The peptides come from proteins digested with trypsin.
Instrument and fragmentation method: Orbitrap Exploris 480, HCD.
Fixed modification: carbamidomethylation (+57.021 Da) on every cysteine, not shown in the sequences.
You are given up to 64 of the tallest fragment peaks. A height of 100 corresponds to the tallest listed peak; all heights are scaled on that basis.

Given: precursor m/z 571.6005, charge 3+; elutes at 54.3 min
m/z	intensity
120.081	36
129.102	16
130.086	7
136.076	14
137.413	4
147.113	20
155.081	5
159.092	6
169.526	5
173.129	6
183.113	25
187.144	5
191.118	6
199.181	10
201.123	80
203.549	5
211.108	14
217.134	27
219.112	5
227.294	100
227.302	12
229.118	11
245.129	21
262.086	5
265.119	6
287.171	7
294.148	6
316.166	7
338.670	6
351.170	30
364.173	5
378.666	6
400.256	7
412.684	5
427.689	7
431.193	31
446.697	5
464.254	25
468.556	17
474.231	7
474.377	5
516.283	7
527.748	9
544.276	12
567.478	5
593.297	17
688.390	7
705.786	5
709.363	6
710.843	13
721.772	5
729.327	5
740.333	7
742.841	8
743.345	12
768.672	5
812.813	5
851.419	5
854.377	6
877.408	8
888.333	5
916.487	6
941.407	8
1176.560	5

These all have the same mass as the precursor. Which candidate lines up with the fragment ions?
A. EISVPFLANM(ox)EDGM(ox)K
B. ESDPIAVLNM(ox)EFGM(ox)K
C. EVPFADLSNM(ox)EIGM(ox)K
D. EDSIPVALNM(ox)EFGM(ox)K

Option C, EVPFADLSNM(ox)EIGM(ox)K. The matched b and y ions number 3 for A, 3 for B, 13 for C and 3 for D.

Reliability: confident
Fragment ions: 147.113: y1; 294.148: y2; 351.170: y3; 464.254: y4; 593.297: y5; 740.333: y6; 854.377: y7; 427.689: y7(2+); 941.407: y8; 527.748: y9(2+); 742.841: y13(2+); 229.118: b2; 544.276: b5; 129.102: y1-H2O; 130.086: y1-NH3; 287.171: y3-CH4SO; 400.256: y4-CH4SO; 877.408: y8-CH4SO; 1176.560: y11-CH4SO; 710.843: y13-CH4SO(2+); 211.108: b2-H2O; 201.123: a2; 516.283: a5; 316.166: PFA internal; 431.193: PFAD internal; 120.081: imm. F; 743.345: y13(2+) isotope